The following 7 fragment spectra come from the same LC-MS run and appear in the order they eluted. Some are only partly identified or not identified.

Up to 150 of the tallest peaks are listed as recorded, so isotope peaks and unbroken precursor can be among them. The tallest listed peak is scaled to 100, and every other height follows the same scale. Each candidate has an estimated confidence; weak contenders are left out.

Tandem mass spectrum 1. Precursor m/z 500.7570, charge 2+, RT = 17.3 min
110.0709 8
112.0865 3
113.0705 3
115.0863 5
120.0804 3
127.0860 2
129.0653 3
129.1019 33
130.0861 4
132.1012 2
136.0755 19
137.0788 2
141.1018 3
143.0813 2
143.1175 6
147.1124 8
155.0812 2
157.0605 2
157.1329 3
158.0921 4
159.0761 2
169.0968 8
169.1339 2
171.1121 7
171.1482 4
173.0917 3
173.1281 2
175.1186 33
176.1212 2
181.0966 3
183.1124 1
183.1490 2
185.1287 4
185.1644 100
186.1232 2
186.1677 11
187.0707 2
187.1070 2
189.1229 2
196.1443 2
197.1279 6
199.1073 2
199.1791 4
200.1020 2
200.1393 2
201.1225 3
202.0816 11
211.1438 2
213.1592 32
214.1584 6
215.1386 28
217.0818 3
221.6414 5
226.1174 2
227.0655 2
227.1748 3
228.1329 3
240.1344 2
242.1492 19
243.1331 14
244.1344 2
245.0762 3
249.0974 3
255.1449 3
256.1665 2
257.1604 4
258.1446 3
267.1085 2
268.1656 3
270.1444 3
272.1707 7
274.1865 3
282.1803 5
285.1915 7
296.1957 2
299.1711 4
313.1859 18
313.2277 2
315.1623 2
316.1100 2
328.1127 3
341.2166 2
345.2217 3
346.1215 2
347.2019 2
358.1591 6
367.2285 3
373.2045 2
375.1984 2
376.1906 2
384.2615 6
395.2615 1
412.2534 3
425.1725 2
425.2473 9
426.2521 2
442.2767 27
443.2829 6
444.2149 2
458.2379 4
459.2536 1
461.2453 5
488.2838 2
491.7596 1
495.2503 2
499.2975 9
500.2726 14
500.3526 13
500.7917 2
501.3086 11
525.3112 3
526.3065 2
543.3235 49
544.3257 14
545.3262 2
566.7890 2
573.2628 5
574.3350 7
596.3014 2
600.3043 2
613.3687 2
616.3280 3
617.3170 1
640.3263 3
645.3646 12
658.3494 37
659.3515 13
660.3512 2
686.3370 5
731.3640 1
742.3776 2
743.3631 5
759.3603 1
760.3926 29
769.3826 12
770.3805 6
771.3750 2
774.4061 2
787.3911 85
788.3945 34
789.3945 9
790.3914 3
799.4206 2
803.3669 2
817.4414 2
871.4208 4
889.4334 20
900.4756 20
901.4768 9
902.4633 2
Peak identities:
y1 175.1186
b2 202.0816
y2 272.1707
y5 573.2628
y6 686.3370
y1-17 158.0921
y4 458.2379
imm R-17 112.0865
y2-17 255.1449
y7 799.4206
y1 isotope 176.1212
b3 315.1623
b6 600.3043
Candidates: {"SNILN[Deamidated]GEPR": "65%"}
Neutral mass: 999.499 Da

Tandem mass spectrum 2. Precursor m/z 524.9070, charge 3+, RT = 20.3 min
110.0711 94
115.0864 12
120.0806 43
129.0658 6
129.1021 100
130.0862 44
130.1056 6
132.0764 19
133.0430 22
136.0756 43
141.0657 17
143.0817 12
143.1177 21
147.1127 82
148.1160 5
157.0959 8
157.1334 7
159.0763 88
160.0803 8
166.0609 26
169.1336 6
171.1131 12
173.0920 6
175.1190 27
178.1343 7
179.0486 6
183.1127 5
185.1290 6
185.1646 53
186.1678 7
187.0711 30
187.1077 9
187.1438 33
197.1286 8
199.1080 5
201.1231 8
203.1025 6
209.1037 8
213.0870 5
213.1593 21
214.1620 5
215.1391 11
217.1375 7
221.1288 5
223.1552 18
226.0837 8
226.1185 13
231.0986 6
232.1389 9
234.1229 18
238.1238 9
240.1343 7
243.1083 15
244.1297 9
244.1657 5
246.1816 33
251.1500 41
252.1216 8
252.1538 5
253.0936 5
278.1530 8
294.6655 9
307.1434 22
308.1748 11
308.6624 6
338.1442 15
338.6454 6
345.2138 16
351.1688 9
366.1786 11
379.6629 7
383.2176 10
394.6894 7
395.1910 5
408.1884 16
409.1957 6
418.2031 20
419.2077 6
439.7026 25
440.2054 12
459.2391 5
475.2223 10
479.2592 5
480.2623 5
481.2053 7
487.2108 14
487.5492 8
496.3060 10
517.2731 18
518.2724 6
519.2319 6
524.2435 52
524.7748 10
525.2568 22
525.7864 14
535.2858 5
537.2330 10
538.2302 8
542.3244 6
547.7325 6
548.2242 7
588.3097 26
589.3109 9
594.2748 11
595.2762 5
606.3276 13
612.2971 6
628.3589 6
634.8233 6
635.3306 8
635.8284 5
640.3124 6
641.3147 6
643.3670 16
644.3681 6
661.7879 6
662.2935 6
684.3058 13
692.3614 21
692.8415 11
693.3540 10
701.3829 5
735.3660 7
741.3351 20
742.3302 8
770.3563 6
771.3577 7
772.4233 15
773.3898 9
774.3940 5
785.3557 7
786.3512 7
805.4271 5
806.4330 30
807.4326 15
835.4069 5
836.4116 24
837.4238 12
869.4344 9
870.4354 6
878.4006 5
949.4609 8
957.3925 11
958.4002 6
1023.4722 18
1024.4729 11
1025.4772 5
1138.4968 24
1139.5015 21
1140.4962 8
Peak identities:
y1-18 129.1021
imm H 110.0711
y1 147.1127
y1-17 130.0862
imm F 120.0806
b2 251.1500
imm C(cam) 133.0430
y2 307.1434
a2 223.1552
y3 408.1884
y12^3+ 487.2108
y5 684.3058
y8 957.3925
int. HLD 366.1786
y4 537.2330
y12^3+ isotope 487.5492
b7^2+ 394.6894
y6 785.3557
b4^2+ 240.1343
y3 isotope 409.1957
b5^2+ 308.6624
y11^2+ isotope 662.2935
y1-18 isotope 130.1056
b7-18 770.3563
y9^2+ 547.7325
y11^2+ 661.7879
y8 isotope 958.4002
prec-17^3+ 519.2319
y1 isotope 148.1160
b2 isotope 252.1538
b7^2+ isotope 395.1910
b4 479.2592
Candidates: {"LHLDHGDTFETC[Carbamidomethyl]K": "99%"}
Elemental formula: C67H101N19O23S | Neutral mass: 1571.699 Da

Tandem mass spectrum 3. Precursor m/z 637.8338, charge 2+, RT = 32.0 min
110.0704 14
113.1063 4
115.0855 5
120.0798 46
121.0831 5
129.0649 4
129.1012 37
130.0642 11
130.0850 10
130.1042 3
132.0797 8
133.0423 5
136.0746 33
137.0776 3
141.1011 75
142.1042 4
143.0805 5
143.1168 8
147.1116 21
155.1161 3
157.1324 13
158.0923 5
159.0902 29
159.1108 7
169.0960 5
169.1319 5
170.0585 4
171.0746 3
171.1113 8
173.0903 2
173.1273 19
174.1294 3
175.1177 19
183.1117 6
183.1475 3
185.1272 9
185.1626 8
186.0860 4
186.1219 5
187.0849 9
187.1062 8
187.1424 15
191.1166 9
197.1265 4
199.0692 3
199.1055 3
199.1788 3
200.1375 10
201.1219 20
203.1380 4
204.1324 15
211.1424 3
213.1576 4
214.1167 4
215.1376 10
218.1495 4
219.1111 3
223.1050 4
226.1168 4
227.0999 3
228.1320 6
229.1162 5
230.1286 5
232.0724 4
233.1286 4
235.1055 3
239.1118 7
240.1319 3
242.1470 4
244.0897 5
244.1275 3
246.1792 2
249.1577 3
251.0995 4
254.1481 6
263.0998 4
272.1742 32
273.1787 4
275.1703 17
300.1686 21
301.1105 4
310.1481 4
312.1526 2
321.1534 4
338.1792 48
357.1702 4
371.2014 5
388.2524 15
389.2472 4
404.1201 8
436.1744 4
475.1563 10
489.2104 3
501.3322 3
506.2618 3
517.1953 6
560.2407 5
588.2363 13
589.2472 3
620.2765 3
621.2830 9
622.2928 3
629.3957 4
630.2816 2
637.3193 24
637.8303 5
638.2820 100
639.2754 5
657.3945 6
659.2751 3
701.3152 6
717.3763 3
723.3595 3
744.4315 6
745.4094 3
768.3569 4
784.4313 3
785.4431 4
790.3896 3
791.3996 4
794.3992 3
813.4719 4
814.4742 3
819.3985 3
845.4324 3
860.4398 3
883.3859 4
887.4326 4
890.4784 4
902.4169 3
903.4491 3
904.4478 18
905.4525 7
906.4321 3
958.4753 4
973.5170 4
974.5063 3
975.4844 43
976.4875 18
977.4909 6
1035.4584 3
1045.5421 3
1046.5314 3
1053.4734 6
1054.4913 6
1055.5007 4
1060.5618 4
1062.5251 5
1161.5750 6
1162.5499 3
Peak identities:
y9 975.4844
y1-18 129.1012
a2 272.1742
imm W 159.0902
b2 300.1686
y1 147.1116
y8 904.4478
y9 isotope 976.4875
y3 275.1703
y4 388.2524
y2 204.1324
int. AC[Carbamidomethyl]DQ 475.1563
y1-17 130.0850
int. C[Carbamidomethyl]DQ 404.1201
y2-17 187.1062
y8 isotope 905.4525
y9 2nd isotope 977.4909
b9-17 1054.4913
imm C(cam) 133.0423
b3 371.2014
y2-18 186.1219
prec^2+ 637.8303
y6 629.3957
a2 isotope 273.1787
int. IAG 242.1470
b9-17 isotope 1055.5007
y1-18 isotope 130.1042
y5 501.3322
Candidates: {"IWAC[Carbamidomethyl]DQIIAGK": "99%"}
Elemental formula: C57H91N15O16S | Neutral mass: 1273.653 Da

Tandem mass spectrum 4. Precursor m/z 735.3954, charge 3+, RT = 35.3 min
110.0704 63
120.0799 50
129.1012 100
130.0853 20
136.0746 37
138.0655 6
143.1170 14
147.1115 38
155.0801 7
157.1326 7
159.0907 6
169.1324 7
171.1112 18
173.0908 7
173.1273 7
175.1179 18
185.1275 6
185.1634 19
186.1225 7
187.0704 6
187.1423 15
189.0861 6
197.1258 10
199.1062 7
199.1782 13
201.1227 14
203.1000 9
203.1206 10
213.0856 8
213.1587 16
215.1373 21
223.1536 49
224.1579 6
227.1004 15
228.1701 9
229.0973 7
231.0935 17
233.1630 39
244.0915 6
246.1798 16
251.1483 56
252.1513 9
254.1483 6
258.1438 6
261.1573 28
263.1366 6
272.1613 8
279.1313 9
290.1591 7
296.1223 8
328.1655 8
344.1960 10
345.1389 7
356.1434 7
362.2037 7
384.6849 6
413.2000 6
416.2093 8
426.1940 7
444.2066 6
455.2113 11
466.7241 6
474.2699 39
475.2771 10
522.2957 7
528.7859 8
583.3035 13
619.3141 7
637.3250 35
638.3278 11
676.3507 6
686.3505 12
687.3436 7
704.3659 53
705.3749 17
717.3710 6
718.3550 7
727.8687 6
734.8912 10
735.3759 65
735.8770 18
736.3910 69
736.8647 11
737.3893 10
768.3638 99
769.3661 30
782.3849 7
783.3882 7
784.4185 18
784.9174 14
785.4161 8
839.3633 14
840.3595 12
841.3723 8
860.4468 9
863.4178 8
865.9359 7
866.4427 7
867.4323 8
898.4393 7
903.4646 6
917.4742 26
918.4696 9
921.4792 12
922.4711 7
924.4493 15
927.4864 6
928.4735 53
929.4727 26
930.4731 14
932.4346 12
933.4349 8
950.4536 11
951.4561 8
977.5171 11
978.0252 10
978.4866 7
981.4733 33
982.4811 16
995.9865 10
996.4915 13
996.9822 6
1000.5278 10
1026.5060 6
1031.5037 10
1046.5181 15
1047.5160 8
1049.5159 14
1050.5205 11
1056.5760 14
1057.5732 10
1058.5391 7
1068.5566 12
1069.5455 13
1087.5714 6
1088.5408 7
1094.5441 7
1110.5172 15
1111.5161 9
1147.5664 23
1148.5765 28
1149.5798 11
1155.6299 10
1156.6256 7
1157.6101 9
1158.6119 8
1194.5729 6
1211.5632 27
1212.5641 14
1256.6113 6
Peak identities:
y1-18 129.1012
imm H 110.0704
b2 251.1483
y8 928.4735
a2 223.1536
y4 474.2699
y1 147.1115
b6 637.3250
b11 1148.5765
y8 isotope 929.4727
y1-17 130.0853
y14^2+ 784.4185
y2 246.1798
y9 1056.5760
y14^2+ isotope 784.9174
b10 1049.5159
y8 2nd isotope 930.4731
b9-18 932.4346
b9 950.4536
b10 isotope 1050.5205
b11 isotope 1149.5798
b6 isotope 638.3278
y18^2+ 977.5171
int. IDPE 455.2113
y4 isotope 475.2771
y10 1155.6299
y18^2+ isotope 978.0252
y9 isotope 1057.5732
b10-18 1031.5037
b2 isotope 252.1513
y2-18 228.1701
int. VPM 328.1655
y9^2+ 528.7859
y7^2+ 416.2093
b9 isotope 951.4561
b9-18 isotope 933.4349
y14^2+ 2nd isotope 785.4161
b8 863.4178
b16^2+ 865.9359
b16^2+ isotope 866.4427
b5 522.2957
int. PEE 356.1434
y10 isotope 1156.6256
b6-18 619.3141
int. PESV 413.2000
b9-18^2+ 466.7241
a2 isotope 224.1579
Candidates: {"HLTGIDPESVVKPEEVPMVK": "99%"}
Elemental formula: C98H162N24O31S | Neutral mass: 2203.164 Da

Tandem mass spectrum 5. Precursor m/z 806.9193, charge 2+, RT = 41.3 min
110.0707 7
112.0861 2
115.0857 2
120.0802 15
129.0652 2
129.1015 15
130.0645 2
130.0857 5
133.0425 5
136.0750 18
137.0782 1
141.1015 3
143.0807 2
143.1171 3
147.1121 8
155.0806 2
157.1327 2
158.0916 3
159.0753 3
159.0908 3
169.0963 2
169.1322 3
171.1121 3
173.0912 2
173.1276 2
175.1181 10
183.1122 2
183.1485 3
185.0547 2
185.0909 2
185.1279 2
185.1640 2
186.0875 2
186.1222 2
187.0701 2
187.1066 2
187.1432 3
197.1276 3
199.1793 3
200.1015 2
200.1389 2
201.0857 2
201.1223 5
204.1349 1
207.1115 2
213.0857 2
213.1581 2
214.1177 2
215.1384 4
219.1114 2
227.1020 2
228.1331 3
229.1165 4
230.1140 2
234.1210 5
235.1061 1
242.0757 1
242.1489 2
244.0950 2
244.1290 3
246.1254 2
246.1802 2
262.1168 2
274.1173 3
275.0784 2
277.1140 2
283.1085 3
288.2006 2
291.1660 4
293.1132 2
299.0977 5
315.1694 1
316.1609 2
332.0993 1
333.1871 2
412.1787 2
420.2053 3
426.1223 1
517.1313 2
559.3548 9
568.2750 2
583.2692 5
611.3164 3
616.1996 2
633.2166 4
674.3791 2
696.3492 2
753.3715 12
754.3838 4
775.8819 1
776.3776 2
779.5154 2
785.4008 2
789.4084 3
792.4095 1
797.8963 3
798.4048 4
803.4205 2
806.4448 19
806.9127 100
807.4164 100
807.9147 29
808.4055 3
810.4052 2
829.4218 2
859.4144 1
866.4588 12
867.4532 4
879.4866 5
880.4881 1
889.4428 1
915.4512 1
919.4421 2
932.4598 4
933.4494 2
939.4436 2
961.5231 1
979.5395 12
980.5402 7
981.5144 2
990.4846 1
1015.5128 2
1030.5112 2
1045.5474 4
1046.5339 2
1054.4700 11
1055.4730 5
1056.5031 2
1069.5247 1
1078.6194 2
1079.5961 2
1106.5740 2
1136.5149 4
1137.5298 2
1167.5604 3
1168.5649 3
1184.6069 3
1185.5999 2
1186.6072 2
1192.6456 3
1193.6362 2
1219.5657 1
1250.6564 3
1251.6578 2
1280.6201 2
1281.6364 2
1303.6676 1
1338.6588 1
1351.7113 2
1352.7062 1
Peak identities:
prec^2+ 806.9127
prec^2+ isotope 807.4164
prec^2+ 2nd isotope 807.9147
b9 1054.4700
y1 175.1181
y5 559.3548
b9 isotope 1055.4730
b3 299.0977
y8 932.4598
y9 1045.5474
prec-17^2+ 798.4048
b10 1167.5604
y10-17 1184.6069
prec-18^2+ 797.8963
y1-17 158.0916
b10 isotope 1168.5649
b2 185.0547
b11 1280.6201
y7 803.4205
b4 412.1787
b5 568.2750
y7-18 785.4008
y10-17 2nd isotope 1186.6072
y3-17 316.1609
y10-17 isotope 1185.5999
b8 939.4436
b7 810.4052
y6 674.3791
y3 333.1871
imm R-17 112.0861
b7-18 792.4095
y8-17 915.4512
y3-18 315.1694
Candidates: {"SN[Ammonia-loss]NIRIEEDLLGTR": "60%", "SNN[Ammonia-loss]IRIEEDLLGTR": "15%"}
Neutral mass: 1611.824 Da

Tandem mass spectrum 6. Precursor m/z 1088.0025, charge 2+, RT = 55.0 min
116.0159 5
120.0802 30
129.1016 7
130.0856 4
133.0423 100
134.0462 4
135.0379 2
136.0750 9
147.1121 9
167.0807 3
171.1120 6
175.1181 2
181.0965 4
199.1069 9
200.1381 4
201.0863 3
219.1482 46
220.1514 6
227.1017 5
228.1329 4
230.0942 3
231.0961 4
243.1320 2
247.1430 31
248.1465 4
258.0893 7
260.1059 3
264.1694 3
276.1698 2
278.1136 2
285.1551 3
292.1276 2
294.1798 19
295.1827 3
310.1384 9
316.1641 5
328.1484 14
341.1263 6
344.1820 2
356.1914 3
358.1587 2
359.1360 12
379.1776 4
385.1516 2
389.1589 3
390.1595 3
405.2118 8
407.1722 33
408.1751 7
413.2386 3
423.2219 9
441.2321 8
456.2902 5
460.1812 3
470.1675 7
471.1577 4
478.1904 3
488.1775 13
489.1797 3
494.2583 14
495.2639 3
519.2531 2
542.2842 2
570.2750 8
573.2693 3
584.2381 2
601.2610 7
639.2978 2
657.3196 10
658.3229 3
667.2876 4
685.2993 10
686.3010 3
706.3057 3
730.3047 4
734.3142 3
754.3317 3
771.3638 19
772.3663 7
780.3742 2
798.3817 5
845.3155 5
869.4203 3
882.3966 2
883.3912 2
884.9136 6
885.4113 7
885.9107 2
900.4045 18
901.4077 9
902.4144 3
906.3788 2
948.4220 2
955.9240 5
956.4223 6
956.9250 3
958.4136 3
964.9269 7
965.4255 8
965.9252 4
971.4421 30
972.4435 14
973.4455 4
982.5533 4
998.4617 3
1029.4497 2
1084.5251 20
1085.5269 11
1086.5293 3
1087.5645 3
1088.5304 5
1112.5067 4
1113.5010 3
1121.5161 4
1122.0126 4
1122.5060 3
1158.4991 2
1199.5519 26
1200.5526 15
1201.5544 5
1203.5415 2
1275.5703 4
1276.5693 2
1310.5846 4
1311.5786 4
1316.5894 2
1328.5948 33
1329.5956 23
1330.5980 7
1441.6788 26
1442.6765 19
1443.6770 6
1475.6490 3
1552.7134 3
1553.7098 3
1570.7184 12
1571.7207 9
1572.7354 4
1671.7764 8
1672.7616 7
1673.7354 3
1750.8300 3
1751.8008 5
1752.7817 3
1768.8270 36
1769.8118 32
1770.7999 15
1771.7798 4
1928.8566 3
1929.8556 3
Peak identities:
imm C(cam) 133.0423
a2 219.1482
y15 1768.8270
y11 1328.5948
b3 407.1722
b2 247.1430
imm F 120.0802
y8 971.4421
y12 1441.6788
y10 1199.5519
y11 isotope 1329.5956
y9 1084.5251
y2 294.1798
y12 isotope 1442.6765
y6 771.3638
y7 900.4045
y10 isotope 1200.5526
int. PTE 328.1484
y4 494.2583
y8 isotope 972.4435
int. C[Carbamidomethyl]PTE 488.1775
int. C[Carbamidomethyl]PT 359.1360
y13 1570.7184
y9 isotope 1085.5269
int. PTELED 685.2993
y5 657.3196
int. PT 199.1069
y3 423.2219
y1 147.1121
imm Y 136.0750
int. PTE-18 310.1384
y7 isotope 901.4077
y13 isotope 1571.7207
int. PTEL 441.2321
y14 1671.7764
y16^2+ isotope 965.4255
int. PTELE 570.2750
y3-18 405.2118
y16^2+ 964.9269
y1-18 129.1016
y6 isotope 772.3663
y11 2nd isotope 1330.5980
y15^2+ isotope 885.4113
b3 isotope 408.1751
int. C[Carbamidomethyl]P 258.0893
y12 2nd isotope 1443.6770
y15^2+ 884.9136
y16-17^2+ 956.4223
int. PT-28 171.1120
int. C[Carbamidomethyl]PT-18 341.1263
a2 isotope 220.1514
y10 2nd isotope 1201.5544
y15-17 1751.8008
y16-18^2+ 955.9240
y13 2nd isotope 1572.7354
int. PT-18 181.0965
y11-18 1310.5846
a3 379.1776
int. TE 231.0961
b2 isotope 248.1465
y1-17 130.0856
imm C(cam) isotope 134.0462
y16^2+ 2nd isotope 965.9252
y11-18 isotope 1311.5786
y8 2nd isotope 973.4455
int. AENY 478.1904
y16-17^2+ isotope 956.9250
int. C[Carbamidomethyl]P-28 230.0942
int. PTELED isotope 686.3010
int. VC[Carbamidomethyl] 260.1059
y5 isotope 658.3229
y9 2nd isotope 1086.5293
y16 1928.8566
y16 isotope 1929.8556
y4 isotope 495.2639
y2 isotope 295.1827
y13-18 1552.7134
int. AE 201.0863
b15 1752.7817
y6-17 754.3317
b3-18 389.1589
b6 734.3142
int. C[Carbamidomethyl]PTE isotope 489.1797
y13-18 isotope 1553.7098
y7 2nd isotope 902.4144
y15^2+ 2nd isotope 885.9107
int. TEL 344.1820
int. NY 278.1136
int. LED 358.1587
y2-18 276.1698
y7-18 882.3966
int. EL 243.1320
Candidates: {"FVC[Carbamidomethyl]PTELEDLAENYAEFK": "99%"}
Elemental formula: C98H143N21O33S | Neutral mass: 2173.990 Da

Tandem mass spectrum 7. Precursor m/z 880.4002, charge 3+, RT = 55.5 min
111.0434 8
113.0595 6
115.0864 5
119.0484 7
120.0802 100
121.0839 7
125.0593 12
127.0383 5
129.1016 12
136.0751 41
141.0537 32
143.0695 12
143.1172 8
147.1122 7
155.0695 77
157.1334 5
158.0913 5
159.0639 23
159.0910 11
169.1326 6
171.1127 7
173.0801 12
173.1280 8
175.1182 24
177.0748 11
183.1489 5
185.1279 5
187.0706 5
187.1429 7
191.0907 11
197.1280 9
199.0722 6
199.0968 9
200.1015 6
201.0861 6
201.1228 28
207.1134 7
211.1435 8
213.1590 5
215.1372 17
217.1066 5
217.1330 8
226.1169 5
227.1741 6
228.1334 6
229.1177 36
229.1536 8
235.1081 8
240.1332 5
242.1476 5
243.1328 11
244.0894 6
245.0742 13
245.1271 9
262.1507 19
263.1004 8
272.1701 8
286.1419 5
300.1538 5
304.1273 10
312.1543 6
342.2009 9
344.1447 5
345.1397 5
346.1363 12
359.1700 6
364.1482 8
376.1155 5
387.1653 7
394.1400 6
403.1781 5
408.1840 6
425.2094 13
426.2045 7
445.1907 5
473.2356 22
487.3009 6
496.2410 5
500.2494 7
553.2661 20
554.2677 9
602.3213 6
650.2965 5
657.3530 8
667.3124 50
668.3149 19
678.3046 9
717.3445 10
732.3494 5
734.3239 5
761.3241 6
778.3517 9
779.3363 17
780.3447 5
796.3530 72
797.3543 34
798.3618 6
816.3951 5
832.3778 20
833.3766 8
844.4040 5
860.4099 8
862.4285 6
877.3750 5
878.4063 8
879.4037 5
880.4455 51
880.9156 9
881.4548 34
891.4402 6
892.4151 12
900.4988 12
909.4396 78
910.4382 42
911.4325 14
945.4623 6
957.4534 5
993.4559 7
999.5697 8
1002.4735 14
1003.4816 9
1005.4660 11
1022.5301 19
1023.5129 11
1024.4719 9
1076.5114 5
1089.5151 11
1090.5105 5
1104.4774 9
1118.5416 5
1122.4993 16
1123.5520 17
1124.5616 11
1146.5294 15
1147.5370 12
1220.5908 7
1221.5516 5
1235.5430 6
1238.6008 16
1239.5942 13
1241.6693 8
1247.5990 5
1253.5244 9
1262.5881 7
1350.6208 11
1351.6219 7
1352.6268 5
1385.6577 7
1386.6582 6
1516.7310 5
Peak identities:
imm F 120.0802
y8 909.4396
y7 796.3530
y6 667.3124
y8 isotope 910.4382
imm Y 136.0751
int. LD 229.1177
y7 isotope 797.3543
int. SL 201.1228
y1 175.1182
y5 553.2661
y6 isotope 668.3149
y9 1022.5301
y2 262.1507
int. TL 215.1372
y10 1123.5520
y7-17 779.3363
b10 1122.4993
y11 1238.6008
y3 425.2094
y11 isotope 1239.5942
int. DE 245.0742
y8-17 892.4151
int. FDT-18 346.1363
y10 isotope 1124.5616
int. LE 243.1328
b3-18 304.1273
y2-17 245.1271
b10-18 1104.4774
y5 isotope 554.2677
b6 678.3046
int. TL-18 197.1280
b11 1253.5244
y7-18 778.3517
int. FD 263.1004
b8 878.4063
b8-18 860.4099
b2 235.1081
int. SL-28 173.1280
int. FDT 364.1482
int. TL-28 187.1429
y11-18 1220.5908
y12 1385.6577
imm F isotope 121.0839
b9 993.4559
a2 207.1134
int. LL 227.1741
int. MFD 394.1400
int. DQ 244.0894
y8-18 891.4402
y7 2nd isotope 798.3618
y3-17 408.1840
b11-18 1235.5430
y12 isotope 1386.6582
y11-17 1221.5516
y7-17 isotope 780.3447
y4 496.2410
b8 isotope 879.4037
int. SSLD 403.1781
int. TVDE 445.1907
y6-17 650.2965
y1-17 158.0913
y13 1516.7310
int. DEM 376.1155
int. DQT 345.1397
int. VDE 344.1447
Candidates: {"FSSLDQTVDEMFDTLLENGAYSR as its M+1 isotope": "99%"}
Elemental formula: C114H172N28O42S | Neutral mass: 2638.179 Da (M+1 peak)

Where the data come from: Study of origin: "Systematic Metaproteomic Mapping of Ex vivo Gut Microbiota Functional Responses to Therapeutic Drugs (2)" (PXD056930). Recorded for this sample: organism: human gut metagenome; material: feces (ex vivo cultured gut microbiota). Protease: trypsin. Instrument: Orbitrap Exploris 480, HCD.